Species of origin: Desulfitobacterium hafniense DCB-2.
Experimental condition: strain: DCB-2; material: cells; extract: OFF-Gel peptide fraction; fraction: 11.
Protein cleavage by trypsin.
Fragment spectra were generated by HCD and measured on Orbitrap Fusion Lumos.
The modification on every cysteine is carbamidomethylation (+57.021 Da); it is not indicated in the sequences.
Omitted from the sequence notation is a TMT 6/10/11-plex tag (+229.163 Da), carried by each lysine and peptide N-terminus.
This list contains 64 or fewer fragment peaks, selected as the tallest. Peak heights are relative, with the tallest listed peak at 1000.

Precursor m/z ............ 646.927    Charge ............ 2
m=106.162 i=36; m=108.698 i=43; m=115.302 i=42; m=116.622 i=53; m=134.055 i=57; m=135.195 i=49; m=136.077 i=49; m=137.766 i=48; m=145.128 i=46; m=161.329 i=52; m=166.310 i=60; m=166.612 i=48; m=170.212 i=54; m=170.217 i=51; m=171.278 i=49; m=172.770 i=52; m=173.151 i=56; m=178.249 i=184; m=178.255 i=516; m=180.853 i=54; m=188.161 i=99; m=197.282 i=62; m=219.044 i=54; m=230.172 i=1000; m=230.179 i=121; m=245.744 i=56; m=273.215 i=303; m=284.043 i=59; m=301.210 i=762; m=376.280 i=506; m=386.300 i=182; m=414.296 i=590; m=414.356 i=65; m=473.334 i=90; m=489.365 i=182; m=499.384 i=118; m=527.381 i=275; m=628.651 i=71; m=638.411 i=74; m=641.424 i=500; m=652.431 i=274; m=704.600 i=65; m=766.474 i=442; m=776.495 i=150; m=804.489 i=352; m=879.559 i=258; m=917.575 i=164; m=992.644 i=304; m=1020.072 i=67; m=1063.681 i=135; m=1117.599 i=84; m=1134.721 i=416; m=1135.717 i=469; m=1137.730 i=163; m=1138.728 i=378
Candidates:
1. ALLNYLK	secure, 98%
Calculated mass: 1291.8270 Da; Intensity explained: 62%; Bonds covered: 6 of 6; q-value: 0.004; Source protein: Small ribosomal subunit protein uS15 (rpsO, Q24UJ1); Protein's organism: Desulfitobacterium hafniense; Observed mass: 1291.839 Da; Order not shown by the fragments: none
Matched peaks:
mz,ion
376.28,y1
489.37,y2
652.43,y3
766.47,y4
879.56,y5
992.64,y6
301.21,b1
414.30,b2
527.38,b3
641.42,b4
804.49,b5
917.58,b6
273.22,a1
386.30,a2
499.38,a3
776.50,a5
638.41,p-NH3 2+
136.08,Imm-Y
230.17,tag ion